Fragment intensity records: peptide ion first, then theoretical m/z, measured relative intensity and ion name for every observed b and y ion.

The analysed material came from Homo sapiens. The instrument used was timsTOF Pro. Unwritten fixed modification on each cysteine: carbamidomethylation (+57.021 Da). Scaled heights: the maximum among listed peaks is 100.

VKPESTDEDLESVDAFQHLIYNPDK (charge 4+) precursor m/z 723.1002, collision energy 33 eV
359.19,51.4 y3
454.27,42.8 b4
473.24,25.7 y4
500.27,100.0 y8^2+
501.22,55.4 b9^2+
557.77,53.1 b10^2+
564.30,45.7 y9^2+
622.29,60.6 b11^2+
636.30,30.9 y5
637.83,61.7 y10^2+
642.35,29.2 b6
673.35,29.7 y11^2+
730.86,78.3 y12^2+
749.38,6.3 y6
757.37,41.7 b7
780.40,14.3 y13^2+
823.91,39.4 y14^2+
862.47,43.4 y7
888.43,73.1 y15^2+
999.53,42.8 y8
1001.44,48.0 b9
1002.49,29.7 y17^2+
1114.53,21.1 b10
1124.52,39.4 y19^2+
1127.58,25.7 y9
1330.60,18.3 b12

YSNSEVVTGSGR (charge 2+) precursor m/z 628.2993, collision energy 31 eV
376.19,55.5 y4
477.24,100.0 y5
576.31,57.1 y6
675.38,87.4 y7
680.29,73.9 b6
891.45,87.4 y9
1005.50,21.0 y10
1092.53,39.5 y11

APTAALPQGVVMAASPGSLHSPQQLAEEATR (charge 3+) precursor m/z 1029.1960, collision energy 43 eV
341.18,72.6 b4
347.20,66.5 y3
412.22,68.5 b5
525.30,100.0 b6
605.29,50.7 y5
622.36,40.4 b7
683.84,13.0 y12^2+
750.41,54.1 b8
789.41,25.3 y7
807.44,56.8 b9
860.93,68.5 y16^2+
906.50,48.6 b10
917.47,40.4 y8
972.50,60.9 b21^2+
975.49,12.3 y19^2+
1005.57,57.5 b11
1090.54,50.0 y21^2+
1142.58,43.8 y10
1281.14,55.5 y25^2+
1305.67,27.4 b27^2+
1366.67,26.7 y12

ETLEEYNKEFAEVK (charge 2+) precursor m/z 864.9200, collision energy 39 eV
446.26,100.0 y4
473.22,81.4 b4
593.33,64.6 y5
722.37,62.0 y6
850.47,30.1 y7
964.51,43.4 y8
1127.57,73.4 y9

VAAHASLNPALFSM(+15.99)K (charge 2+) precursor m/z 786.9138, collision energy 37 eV
379.21,68.8 b4
381.18,70.8 y3
450.25,54.7 b5
528.25,99.1 y4
537.28,41.5 b6
641.33,79.2 y5
650.36,36.8 b7
764.40,73.6 b8
809.42,100.0 y7
861.46,39.6 b9
923.47,34.9 y8
932.49,49.0 b10
1123.58,50.9 y10
1194.62,75.5 y11
1331.68,43.4 y12

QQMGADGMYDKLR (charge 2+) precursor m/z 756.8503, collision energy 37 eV
257.12,100.0 b2
288.20,32.1 y2
388.16,33.2 b3
416.30,37.5 y3
531.32,25.0 y4
825.43,6.0 y6
882.45,41.3 y7
997.48,23.4 y8
1068.51,33.2 y9
1125.54,31.5 y10
1225.50,30.4 b11

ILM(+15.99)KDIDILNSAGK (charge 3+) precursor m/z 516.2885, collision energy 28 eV
227.18,100.0 b2
275.17,45.8 y3
362.20,39.6 y4
423.23,60.4 b7^2+
476.25,61.8 y5
502.31,46.5 b4
523.28,44.4 y10^2+
587.33,56.2 y11^2+
589.33,83.3 y6
617.33,23.6 b5
660.85,53.5 y12^2+
702.41,72.9 y7
717.39,57.6 y13^2+
730.42,41.0 b6
817.44,46.5 y8
845.44,36.1 b7
930.53,57.6 y9
958.53,45.1 b8
1045.55,44.4 y10
1173.65,41.0 y11

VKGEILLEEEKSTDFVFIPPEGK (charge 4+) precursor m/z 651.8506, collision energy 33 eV
430.23,100.0 y4
527.28,89.6 y5
527.32,42.2 b5
640.37,34.4 y6
640.40,39.0 b6
668.84,44.2 y12^2+
732.89,37.7 y13^2+
786.41,29.2 b14^2+
787.43,35.1 y7
882.53,55.2 b8
909.48,42.8 b16^2+
1011.57,31.8 b9

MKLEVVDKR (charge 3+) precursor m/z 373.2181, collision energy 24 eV
259.16,45.1 y4^2+
260.14,11.7 b2
303.21,100.0 y2
308.69,35.2 y5^2+
373.21,20.5 y6^2+
373.23,49.2 b3
418.24,39.0 y3
429.76,29.9 y7^2+
493.80,34.1 y8^2+
502.27,44.7 b4
517.31,53.0 y4
601.34,31.4 b5
616.38,39.4 y5
745.42,35.2 y6
858.50,20.1 y7

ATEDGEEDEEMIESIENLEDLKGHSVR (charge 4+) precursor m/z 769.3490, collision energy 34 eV
274.19,10.3 y2
302.13,6.5 b3
342.20,14.3 y6^2+
361.22,9.0 y3
398.74,11.4 y7^2+
417.16,19.8 b4
456.26,9.4 y8^2+
474.18,14.3 b5
498.28,16.2 y4
520.78,6.0 y9^2+
555.30,59.1 y5
577.32,12.7 y10^2+
603.23,20.6 b6
634.34,51.1 y11^2+
683.39,20.6 y6
698.86,86.2 y12^2+
732.27,16.7 b7
755.40,35.8 y13^2+
796.48,22.6 y7
798.92,100.0 y14^2+
847.30,15.6 b8
863.44,84.3 y15^2+
911.51,31.5 y8
919.98,57.9 y16^2+
976.34,15.0 b9
985.50,31.0 y17^2+
1040.55,39.2 y9
1050.03,18.4 y18^2+
1105.38,39.0 b10
1153.63,6.0 y10
1172.06,7.2 y20^2+
1236.42,12.2 b11
1267.68,5.1 y11
1349.50,9.6 b12
1387.13,9.4 y24^2+
1396.72,3.0 y12
1478.55,1.4 b13

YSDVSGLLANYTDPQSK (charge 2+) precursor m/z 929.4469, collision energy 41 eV
362.20,30.5 y3
366.13,26.9 b3
459.26,30.5 y4
465.20,61.4 b4
552.23,100.0 b5
574.28,73.1 y5
609.25,38.6 b6
675.33,21.3 y6
722.34,35.0 b7
835.42,27.4 b8
838.39,40.6 y7
906.46,36.5 b9
952.44,26.4 y8
1020.50,17.8 b10
1023.47,30.5 y9
1136.56,35.5 y10
1249.64,22.8 y11
1393.70,20.3 y13
1399.64,24.4 b13

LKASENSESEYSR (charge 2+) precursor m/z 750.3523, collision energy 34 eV
529.30,100.0 b5
641.29,93.5 y5
643.34,68.8 b6
770.33,85.3 y6
1100.45,73.8 y9
1187.48,16.4 y10
1258.52,83.6 y11

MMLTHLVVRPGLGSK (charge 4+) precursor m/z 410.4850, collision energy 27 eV
291.17,36.8 y3
404.25,50.4 y4
456.78,75.9 y9^2+
513.33,100.0 y10^2+
541.30,83.4 b9^2+
558.32,69.9 y6
581.86,69.2 y11^2+
714.43,27.8 y7
813.49,26.3 y8
912.56,38.4 y9
1025.65,45.9 y10
1263.75,24.8 y12

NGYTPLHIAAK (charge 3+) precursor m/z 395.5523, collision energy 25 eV
218.15,16.1 y2
270.17,77.4 y5^2+
289.19,41.8 y3
335.14,51.7 b3
375.24,31.4 y7^2+
402.27,100.0 y4
425.76,35.3 y8^2+
436.18,24.5 b4
507.29,16.1 y9^2+
539.33,45.6 y5
652.41,21.8 y6
749.47,24.1 y7